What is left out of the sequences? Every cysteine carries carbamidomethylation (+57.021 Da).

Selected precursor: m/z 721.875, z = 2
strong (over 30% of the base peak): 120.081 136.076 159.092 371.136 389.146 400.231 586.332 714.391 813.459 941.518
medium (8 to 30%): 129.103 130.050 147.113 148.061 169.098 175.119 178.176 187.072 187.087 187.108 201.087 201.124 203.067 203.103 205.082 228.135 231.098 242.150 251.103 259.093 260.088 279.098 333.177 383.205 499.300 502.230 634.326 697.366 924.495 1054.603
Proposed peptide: DSWLQVQSVPAGR
Posterior probability: 99%
Modified residues: none
Formula: C63H99N19O20
Monoisotopic mass: 1441.7314 Da
Bonds covered: 9 of 12
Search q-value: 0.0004
Specificity: one end was not made by the enzyme
Order taken from the database: D1-S2, P10-G12
Peak identities:
| m/z | ion |
|---|---|
| 159.09 | imm(W) |
| 400.23 | y4 |
| 941.52 | y9 |
| 813.46 | y8 |
| 714.39 | y7 |
| 371.14 | b3-H2O |
| 586.33 | y6 |
| 389.15 | b3 |
| 1054.60 | y10 |
| 187.11 | int. SV |
| 383.21 | y4-NH3 |
| 924.50 | y9-NH3 |
| 175.12 | y1 |
| 499.30 | y5 |
| 502.23 | b4 |
| 697.37 | y7-NH3 |
| 242.15 | int. LQ |
| 169.10 | int. PA |
| 203.07 | b2 |
| 228.14 | int. QV |

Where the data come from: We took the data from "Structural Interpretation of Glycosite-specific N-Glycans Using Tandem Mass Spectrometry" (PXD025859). Conditions of this sample: organism: Mus musculus; material: brain; treatment: sialidase. The protein sample was treated with trypsin for digestion. Recorded with HCD fragmentation (instrument: Orbitrap Fusion Lumos).